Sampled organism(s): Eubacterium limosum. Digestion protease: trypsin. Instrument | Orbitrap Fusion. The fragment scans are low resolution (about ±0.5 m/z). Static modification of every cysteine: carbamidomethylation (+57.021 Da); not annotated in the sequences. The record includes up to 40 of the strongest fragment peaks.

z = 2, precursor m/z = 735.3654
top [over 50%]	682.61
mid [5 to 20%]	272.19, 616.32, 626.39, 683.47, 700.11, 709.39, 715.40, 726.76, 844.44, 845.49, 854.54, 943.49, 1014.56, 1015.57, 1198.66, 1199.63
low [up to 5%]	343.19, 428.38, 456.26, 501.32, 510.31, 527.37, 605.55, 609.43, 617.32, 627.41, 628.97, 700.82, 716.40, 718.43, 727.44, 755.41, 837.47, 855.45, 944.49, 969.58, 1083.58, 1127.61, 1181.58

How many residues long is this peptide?
A total of 13 residues.

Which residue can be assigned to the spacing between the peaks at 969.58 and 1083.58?
Observed difference: 114.00. Matching residue: asparagine (N). Residue mass: 114.04.

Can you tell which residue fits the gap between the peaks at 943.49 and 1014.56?
The two peaks differ by 71.07; this matches alanine (A), residue mass 71.04.

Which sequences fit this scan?
VNEIAVEVDNDPR (confidence 99%)

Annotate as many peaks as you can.
272.19 [y2], 501.32 [y4], 616.32 [y5], 715.40 [y6], 844.44 [y7], 943.49 [y8], 1014.56 [y9], 1127.61 [y10], 343.19 [b3], 456.26 [b4], 527.37 [b5], 626.39 [b6], 755.41 [b7], 854.54 [b8], 969.58 [b9], 1083.58 [b10], 1198.66 [b11], 510.31 [b5-NH3], 609.43 [b6-NH3], 837.47 [b8-NH3], 1181.58 [b11-NH3], 727.44 [a7], 617.32 [y5 M+1], 627.41 [b6 M+1], 716.40 [y6 M+1], 845.49 [y7 M+1], 855.45 [b8 M+1], 944.49 [y8 M+1], 1015.57 [y9 M+1], 1199.63 [b11 M+1]

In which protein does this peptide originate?
Aspartate carbamoyltransferase (pyrB, A0AAC9W2I9), residues 268 to 280.